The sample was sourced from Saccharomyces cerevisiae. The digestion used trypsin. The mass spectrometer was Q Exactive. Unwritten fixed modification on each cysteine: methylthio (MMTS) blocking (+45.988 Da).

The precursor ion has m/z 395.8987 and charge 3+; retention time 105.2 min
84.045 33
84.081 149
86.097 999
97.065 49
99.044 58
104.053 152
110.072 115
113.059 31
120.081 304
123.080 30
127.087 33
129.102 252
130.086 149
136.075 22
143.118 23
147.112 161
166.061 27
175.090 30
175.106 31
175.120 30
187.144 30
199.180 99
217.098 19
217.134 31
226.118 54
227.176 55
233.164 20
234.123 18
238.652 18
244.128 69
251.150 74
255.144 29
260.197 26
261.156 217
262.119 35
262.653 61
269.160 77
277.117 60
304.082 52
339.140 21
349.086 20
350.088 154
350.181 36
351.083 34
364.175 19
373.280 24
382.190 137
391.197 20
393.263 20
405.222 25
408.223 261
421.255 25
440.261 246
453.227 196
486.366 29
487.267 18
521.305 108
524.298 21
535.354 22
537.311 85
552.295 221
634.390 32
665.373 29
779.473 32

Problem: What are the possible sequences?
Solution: MIHAVLIFNK
Certainty: 99%

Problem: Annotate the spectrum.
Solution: 86.097 is imm(L/I) | 120.081 is imm(F) | 408.223 is y3 | 129.102 is y1-H2O | 552.295 is b5 | 261.156 is y2 | 453.227 is b4 | 147.112 is y1 | 104.053 is imm(M) | 130.086 is y1-NH3 | 84.081 is imm(K-NH3) | 382.190 is b3 | 110.072 is imm(H) | 521.305 is y4 | 199.180 is LI-CO internal | 251.150 is IH internal | 244.128 is y2-NH3 | 227.176 is LI internal | 262.119 is FN internal | 634.390 is y5 | 217.134 is a2 | 665.373 is b6 | 421.255 is IHAV internal | 524.298 is a5 | 391.197 is y3-NH3 | 364.175 is b3-H2O | 234.123 is FN-CO internal

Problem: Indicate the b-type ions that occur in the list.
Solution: b3, b4, b5 and b6.

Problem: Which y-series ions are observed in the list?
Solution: y1, y2, y3, y4 and y5.

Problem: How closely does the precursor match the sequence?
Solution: The mass error is +0.2 ppm, as the calculated m/z is 395.8986.

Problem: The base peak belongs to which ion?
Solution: Peak at m/z 86.097, assigned imm(L/I): the immonium ion of leucine or isoleucine.